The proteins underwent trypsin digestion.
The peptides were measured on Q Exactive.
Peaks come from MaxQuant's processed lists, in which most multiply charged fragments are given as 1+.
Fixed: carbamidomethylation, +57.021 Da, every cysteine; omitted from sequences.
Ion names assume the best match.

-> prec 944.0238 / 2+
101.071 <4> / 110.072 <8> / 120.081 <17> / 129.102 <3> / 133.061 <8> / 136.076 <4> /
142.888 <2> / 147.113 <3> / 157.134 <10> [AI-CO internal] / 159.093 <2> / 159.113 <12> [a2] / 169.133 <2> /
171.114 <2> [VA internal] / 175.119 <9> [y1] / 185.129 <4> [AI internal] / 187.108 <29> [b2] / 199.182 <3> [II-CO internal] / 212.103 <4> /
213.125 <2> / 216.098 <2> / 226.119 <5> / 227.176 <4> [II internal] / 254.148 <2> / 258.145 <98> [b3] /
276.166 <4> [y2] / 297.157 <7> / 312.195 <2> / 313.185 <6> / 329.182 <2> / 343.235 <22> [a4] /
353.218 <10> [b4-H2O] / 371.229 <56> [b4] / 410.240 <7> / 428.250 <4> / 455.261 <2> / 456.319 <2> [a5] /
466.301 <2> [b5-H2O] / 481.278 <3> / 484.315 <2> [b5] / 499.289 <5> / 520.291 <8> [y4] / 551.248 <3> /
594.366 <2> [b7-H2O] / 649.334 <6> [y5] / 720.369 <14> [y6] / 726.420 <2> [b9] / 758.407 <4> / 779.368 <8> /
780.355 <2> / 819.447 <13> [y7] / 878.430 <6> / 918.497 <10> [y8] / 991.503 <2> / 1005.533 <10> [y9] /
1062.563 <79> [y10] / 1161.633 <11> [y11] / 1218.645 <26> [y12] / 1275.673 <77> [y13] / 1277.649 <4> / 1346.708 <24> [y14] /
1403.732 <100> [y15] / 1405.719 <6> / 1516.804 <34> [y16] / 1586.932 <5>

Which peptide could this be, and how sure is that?
SVAIIGAGGVGSVVAEMLTR, firm, 99%